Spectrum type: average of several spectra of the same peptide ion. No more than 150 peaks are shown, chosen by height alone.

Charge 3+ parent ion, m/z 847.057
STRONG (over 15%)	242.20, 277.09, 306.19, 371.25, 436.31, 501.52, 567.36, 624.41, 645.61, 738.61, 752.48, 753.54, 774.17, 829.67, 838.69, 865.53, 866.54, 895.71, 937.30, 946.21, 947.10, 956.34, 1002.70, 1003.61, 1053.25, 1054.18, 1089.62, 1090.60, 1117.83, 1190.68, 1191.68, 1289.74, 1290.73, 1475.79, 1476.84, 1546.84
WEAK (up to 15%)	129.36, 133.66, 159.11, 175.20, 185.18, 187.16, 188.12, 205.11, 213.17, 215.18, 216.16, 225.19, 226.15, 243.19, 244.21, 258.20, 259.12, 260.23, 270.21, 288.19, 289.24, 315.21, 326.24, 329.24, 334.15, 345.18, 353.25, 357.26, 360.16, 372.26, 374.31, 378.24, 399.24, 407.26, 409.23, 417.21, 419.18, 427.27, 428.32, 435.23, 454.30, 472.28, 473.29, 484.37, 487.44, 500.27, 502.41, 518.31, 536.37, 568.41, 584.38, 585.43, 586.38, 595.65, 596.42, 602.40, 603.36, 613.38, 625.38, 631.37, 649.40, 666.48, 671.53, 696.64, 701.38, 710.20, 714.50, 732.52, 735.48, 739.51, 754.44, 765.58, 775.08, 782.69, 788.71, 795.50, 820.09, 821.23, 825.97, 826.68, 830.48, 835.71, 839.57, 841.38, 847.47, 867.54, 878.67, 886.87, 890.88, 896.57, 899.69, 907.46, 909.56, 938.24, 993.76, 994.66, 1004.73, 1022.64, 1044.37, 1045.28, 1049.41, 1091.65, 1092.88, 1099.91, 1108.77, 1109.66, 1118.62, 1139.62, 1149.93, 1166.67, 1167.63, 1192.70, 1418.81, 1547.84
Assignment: TGM(+15.99)ETLTNEAGEVTSHLQGMFNR
Probability: 99%
Alternatives: nothing close
Molecular formula: C104H167N31O39S2 | Explained intensity: 50% | Cleavages seen: 20 of 22 | Protein match: Flap endonuclease 1 (FEN1, B4FHY0) | Taxon: Zea mays | Order not fixed by the main ion series: T1-G2, S15-H16
Marked peaks:
159.11,b2
175.20,y1
288.19,b3-H2O
289.24,y2
306.19,b3
407.26,a4
417.21,b4-H2O
435.23,b4
436.31,y3
518.31,b5-H2O
536.37,b5
567.36,y4
568.41,y4+i
624.41,y5
625.38,y5+i
631.37,b6-H2O or y17(3+)
645.61,y11(2+)
649.40,b6
735.48,y6-NH3
738.61,y13(2+)
752.48,y6
753.54,y6+i
774.17,y14(2+)
838.69,y15(2+)
865.53,y7
866.54,y7+i
895.71,y16(2+)
946.21,y17(2+)
1002.70,y18(2+) or y8
1053.25,y19(2+)
1089.62,y9
1090.60,y9+i
1190.68,y10
1191.68,y10+i
1289.74,y11
1290.73,y11+i
1418.81,y12
1475.79,y13
1476.84,y13+i
1546.84,y14
1547.84,y14+i

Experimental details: Derived from Zea mays. Fragmented using HCD. The fragment scans are low resolution (about ±0.5 m/z).